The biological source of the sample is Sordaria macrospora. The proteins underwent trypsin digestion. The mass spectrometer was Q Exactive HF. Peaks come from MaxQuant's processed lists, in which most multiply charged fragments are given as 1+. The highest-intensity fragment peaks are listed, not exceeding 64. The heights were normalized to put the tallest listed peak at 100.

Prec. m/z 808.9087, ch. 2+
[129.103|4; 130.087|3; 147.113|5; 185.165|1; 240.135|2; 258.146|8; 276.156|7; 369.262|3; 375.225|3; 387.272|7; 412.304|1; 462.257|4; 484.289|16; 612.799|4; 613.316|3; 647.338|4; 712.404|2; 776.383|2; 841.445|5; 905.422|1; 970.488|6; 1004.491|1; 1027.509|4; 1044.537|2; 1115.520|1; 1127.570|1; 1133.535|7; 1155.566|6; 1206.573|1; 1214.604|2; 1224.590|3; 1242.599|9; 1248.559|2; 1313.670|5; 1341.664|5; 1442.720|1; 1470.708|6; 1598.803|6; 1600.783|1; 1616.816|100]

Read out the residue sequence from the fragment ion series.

Precursor: m/z 808.9087; charge: 2+; neutral mass: 1615.803 Da.

Here is the y series, read from the C-terminus and starting from water plus a proton (19.018):
y1 147.113: +128.095 = K
y2 276.156: +129.043 = E
y3 375.225: +99.069 = V
y4 462.257: +87.032 = S
y6 647.338: +185.081 = perhaps A + N, or G + Q (order unknown)
y7 776.383: +129.045 = E
y8 905.422: +129.039 = E
y9 1004.491: +99.069 = V
y10 1133.535: +129.044 = E
y11 1248.559: +115.024 = a gap consistent with D
Beyond the last y ion, up to the whole peptide (MH+): 368.25 = a stretch that the mass alone does not identify

b-ion series, N-terminus onward, starting at 1.007 (a proton):
b(n) 369.262: +368.255 = a stretch that the mass alone does not identify
b(n) 484.289: +115.027 = a gap consistent with D
b(n) 712.404: +228.115 = perhaps D + L/I, or E + V (order unknown)
b(n) 841.445: +129.041 = E
b(n) 970.488: +129.043 = E
b(n) 1027.509: +57.021 = G
b(n) 1155.566: +128.057 = Q
b(n) 1242.599: +87.033 = S
b(n) 1341.664: +99.065 = V
b(n) 1470.708: +129.044 = E
MH+ minus water minus the last b ion: 128.09 = K

Together the steps give [gap 368.255][gap 115.027]EVEEGQSVEK, with each open stretch written as its mass.

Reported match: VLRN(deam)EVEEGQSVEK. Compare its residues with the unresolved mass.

368.255 Da is VLR, whose residues add up to 368.254.
115.027 Da is N(deam), whose residues add up to 115.027.
The peptide's calculated mass is 1615.805 Da.

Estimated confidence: 0.99
Peak labels: 129.10 [y1-18]; 130.09 [y1-17]; 147.11 [y1]; 185.17 [a2]; 258.15 [y2-18]; 276.16 [y2]; 369.26 [b3]; 375.23 [y3]; 462.26 [y4]; 484.29 [b4]; 612.80 [b11-18^2]; 647.34 [y6]; 712.40 [b6]; 776.38 [y7]; 841.45 [b7]; 905.42 [y8]; 970.49 [b8]; 1004.49 [y9]; 1027.51 [b9]; 1115.52 [y10-18]; 1127.57 [a10]; 1133.54 [y10]; 1155.57 [b10]; 1214.60 [a11]; 1224.59 [b11-18]; 1242.60 [b11]; 1248.56 [y11]; 1313.67 [a12]; 1341.66 [b12]; 1442.72 [a13]; 1470.71 [b13]; 1616.82 [parent]